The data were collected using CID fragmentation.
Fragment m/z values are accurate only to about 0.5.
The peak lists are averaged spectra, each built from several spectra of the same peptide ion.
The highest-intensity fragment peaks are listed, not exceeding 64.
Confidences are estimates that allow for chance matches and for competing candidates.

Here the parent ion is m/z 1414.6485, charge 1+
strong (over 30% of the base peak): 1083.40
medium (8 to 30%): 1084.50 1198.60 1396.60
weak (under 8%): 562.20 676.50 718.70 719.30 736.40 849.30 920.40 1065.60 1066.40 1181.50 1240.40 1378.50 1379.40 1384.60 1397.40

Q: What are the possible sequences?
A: SEDYALPSYVDR
Confidence in the match: 99%

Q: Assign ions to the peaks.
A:
736.40 → y6
849.30 → y7
920.40 → y8
1083.40 → y9
1084.50 → y9 13C
1198.60 → y10
1396.60 → precursor-H2O

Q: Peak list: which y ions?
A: y6, y7, y8, y9 and y10.

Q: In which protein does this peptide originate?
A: Cytochrome c oxidase subunit 4 isoform 1, mitochondrial (Cox4i1, P10888), residues 30 to 41.